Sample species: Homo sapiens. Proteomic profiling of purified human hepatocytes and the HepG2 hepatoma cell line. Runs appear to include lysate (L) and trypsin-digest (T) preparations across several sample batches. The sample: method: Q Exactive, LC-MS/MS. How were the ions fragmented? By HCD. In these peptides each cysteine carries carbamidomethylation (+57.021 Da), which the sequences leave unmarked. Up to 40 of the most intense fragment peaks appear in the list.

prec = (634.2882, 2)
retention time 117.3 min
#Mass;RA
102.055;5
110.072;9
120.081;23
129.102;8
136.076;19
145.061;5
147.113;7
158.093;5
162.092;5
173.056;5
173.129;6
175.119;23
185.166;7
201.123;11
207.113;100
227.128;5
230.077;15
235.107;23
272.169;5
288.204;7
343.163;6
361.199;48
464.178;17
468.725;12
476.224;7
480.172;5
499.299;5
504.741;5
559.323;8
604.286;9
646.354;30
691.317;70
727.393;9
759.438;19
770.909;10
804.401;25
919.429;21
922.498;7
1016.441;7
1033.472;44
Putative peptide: SFNDISQDWR (secure)
PTMs: none | Chemical formula: C55H78N16O19 | Calculated mass: 1266.5629 Da | Precursor mass error: -0.8 ppm | Protein match: Beta-glucuronidase (GUSB, P08236) | Protein positions: 82-91 | Protein's organism: Homo sapiens
Peak identities: a2 (207.113); y5 (691.317); y2 (361.199); y8 (1033.472); y6 (804.401); y1 (175.119); imm F (120.081); b2 (235.107); y7 (919.429); b4 (464.178); int(ND) (230.077); int(IS) (201.123); y4 (604.286); y8-NH3 (1016.441); y3 (476.224); int(IS-CO) (173.129); int(NDI) (343.163); y1-NH3 (158.093)